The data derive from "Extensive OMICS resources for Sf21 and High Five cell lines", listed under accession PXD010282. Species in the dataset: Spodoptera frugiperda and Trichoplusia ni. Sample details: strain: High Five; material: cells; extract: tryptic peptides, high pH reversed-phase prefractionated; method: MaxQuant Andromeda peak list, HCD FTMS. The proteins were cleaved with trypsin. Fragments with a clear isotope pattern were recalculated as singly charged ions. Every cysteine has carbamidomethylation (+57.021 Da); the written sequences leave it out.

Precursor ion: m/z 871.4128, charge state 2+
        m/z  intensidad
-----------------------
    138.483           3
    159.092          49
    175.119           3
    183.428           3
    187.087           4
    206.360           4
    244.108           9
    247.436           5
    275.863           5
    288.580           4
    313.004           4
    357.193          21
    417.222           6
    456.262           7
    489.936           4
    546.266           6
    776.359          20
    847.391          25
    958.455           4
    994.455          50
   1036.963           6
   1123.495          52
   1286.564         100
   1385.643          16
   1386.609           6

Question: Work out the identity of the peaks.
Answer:
- 1286.56: y10
- 1123.50: y9
- 994.46: y8
- 159.09: Imm-W
- 847.39: y7
- 357.19: b3
- 776.36: y6
- 1385.64: y11
- 244.11: int GW
- 456.26: b4
- 417.22: y3
- 546.27: y4
- 175.12: y1

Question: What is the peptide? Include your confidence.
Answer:
  LGWVYEFATEENQR | 99%

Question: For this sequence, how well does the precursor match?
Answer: The calculated m/z is 871.4127, so the error is +0.2 ppm.

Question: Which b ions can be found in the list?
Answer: b3 and b4.

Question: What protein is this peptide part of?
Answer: Protein yippee-like (LOC118263533, A0A2H1WWH2, Spodoptera frugiperda), residues 80 to 93 (shared; other genes: 1).

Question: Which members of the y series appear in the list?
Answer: y1, y3, y4, y6, y7, y8, y9, y10 and y11.